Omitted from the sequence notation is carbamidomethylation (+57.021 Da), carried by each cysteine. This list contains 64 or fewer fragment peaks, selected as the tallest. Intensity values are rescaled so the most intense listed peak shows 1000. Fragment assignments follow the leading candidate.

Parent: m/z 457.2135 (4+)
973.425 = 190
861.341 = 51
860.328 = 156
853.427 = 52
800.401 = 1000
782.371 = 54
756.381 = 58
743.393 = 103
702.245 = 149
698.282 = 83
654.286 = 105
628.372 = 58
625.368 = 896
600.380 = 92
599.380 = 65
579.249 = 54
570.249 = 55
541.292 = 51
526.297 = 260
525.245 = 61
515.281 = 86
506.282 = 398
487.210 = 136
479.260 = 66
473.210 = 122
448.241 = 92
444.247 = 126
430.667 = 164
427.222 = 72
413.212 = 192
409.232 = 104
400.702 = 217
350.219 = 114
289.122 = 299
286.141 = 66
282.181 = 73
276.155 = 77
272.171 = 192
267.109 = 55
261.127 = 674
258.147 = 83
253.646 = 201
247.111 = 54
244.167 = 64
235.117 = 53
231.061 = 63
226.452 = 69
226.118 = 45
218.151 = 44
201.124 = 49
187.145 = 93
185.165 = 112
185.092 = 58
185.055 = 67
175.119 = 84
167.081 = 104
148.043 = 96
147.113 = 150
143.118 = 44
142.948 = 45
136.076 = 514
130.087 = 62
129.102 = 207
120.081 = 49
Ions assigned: 175.119 -> y1, 272.171 -> y2, 409.232 -> y3, 506.282 -> y4, 253.646 -> y4++, 756.381 -> y6, 853.427 -> y7, 427.222 -> y7++, 860.328 -> b9, 430.667 -> b9++, 973.425 -> b10, 487.210 -> b10++, 579.249 -> b12++, 473.210 -> b14+++, 570.249 -> b12-H2O++, 136.076 -> imm. Y
Candidate: [Gln->pyro-Glu]-QEHSHSGGGLPSYPHPR (confidence 99%)
Modified residues: cyclisation to pyroglutamate on the N-terminus
Monoisotopic mass: 1824.8292 Da
Intensity explained: 27%
Backbone bonds with an ion: 8 of 16
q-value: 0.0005
Precursor neutral mass: 1824.825 Da
Residues the ladder does not order: Q1-G9

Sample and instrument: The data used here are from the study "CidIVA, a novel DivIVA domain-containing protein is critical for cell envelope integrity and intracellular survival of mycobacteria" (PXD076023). The sample: organism: Mycobacterium smegmatis; material: cell lysate immunoprecipitate; treatment: anti-FLAG pull-down; time: 12 h growth. Cleavage enzyme: trypsin. The fragmentation method was HCD, and the measurements were made on orbitrap.